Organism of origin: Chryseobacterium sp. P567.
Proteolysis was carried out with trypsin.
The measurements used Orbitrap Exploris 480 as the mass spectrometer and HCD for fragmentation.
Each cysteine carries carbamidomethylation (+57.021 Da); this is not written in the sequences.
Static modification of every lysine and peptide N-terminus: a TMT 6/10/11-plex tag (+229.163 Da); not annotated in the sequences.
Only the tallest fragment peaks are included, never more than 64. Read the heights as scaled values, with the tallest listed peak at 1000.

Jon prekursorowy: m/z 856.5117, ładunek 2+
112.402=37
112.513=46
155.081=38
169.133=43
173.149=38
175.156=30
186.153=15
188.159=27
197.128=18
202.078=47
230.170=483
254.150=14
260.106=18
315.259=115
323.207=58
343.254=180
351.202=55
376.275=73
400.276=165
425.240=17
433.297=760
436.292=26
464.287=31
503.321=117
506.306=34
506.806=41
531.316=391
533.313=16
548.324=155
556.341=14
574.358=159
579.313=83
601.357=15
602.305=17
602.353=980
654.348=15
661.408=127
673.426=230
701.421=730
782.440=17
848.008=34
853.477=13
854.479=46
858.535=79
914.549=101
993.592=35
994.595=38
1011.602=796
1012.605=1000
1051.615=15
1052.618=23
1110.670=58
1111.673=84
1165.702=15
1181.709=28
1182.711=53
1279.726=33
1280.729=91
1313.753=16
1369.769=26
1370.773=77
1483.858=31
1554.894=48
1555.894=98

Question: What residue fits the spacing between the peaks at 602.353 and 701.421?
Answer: Taking the difference yields 99.068, in agreement with valine (V), residue mass 99.068.

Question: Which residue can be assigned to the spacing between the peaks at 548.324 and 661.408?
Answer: Measured gap 113.084 versus residue mass 113.084: a match to leucine or isoleucine (L/I).

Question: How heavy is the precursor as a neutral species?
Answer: By the relation M = (m/z − 1.00728) × 2, M is 1711.009 Da.

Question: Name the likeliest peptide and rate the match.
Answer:
- LGMAVPGPVLDGK, 99%

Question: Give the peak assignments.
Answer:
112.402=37 none
112.513=46 none
155.081=38 internal-PG
169.133=43 internal-VP-CO
173.149=38 none
175.156=30 none
186.153=15 none
188.159=27 none
197.128=18 internal-VP
202.078=47 none
230.170=483 intact tag
254.150=14 internal-VPG
260.106=18 internal-GMA
315.259=115 a1
323.207=58 none
343.254=180 b1
351.202=55 internal-VPGP
376.275=73 y1
400.276=165 b2
425.240=17 internal-PVLD
433.297=760 y2
436.292=26 none
464.287=31 internal-PGPVL
503.321=117 a3
506.306=34 y8^2
506.806=41 y8^2 M+1
531.316=391 b3
533.313=16 none
548.324=155 y3
556.341=14 none
574.358=159 a4
579.313=83 internal-PGPVLD
601.357=15 none
602.305=17 none
602.353=980 b4
654.348=15 none
661.408=127 y4
673.426=230 a5
701.421=730 b5
782.440=17 none
848.008=34 none
853.477=13 none
854.479=46 none
858.535=79 none
914.549=101 y7
993.592=35 y8-H2O
994.595=38 y8-H2O M+1
1011.602=796 y8
1012.605=1000 y8 M+1
1051.615=15 b9
1052.618=23 none
1110.670=58 y9
1111.673=84 none
1165.702=15 none
1181.709=28 y10
1182.711=53 none
1279.726=33 b11
1280.729=91 none
1313.753=16 none
1369.769=26 y12
1370.773=77 none
1483.858=31 none
1554.894=48 none
1555.894=98 none

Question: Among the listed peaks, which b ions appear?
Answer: b1, b2, b3, b4, b5, b9 and b11.

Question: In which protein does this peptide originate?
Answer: Glucokinase (EU348_16205, A0A411DQJ4, Chryseobacterium indologenes), residues 81 to 93.